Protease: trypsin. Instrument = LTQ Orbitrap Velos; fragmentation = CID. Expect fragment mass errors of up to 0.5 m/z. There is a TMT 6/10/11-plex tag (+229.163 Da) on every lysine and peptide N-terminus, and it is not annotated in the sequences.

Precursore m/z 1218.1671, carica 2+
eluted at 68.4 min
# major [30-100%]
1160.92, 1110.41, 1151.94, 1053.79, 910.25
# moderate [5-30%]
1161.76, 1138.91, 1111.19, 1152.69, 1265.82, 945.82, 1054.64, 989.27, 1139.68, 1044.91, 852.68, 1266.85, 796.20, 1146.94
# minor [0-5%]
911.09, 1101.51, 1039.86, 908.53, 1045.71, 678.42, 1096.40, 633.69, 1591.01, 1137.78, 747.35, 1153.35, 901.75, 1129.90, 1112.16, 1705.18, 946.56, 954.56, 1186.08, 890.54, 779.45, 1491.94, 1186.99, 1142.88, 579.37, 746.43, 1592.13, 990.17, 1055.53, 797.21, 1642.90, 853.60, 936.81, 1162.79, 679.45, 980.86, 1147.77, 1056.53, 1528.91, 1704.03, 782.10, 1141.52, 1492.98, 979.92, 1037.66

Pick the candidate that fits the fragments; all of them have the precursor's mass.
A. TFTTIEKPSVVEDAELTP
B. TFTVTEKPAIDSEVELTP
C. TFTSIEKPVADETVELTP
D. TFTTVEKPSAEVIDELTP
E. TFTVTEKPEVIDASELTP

Candidate E, TFTVTEKPEVIDASELTP. b and y ions that find a matching peak: 8 for A, 10 for B, 9 for C, 9 for D and 18 for E.

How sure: near certain, 99%
Marked peaks:
678.42: b4
679.45: b4+i
796.20: b10²⁺
852.68: b11²⁺
908.53: b6
910.25: b12²⁺
945.82: b13²⁺
989.27: b14²⁺
1110.41: b16²⁺
1151.94: b17-H2O²⁺
1152.69: y11-H2O
1160.92: b17²⁺
1265.82: b7
1266.85: b7+i
1591.01: b10
1592.13: b10+i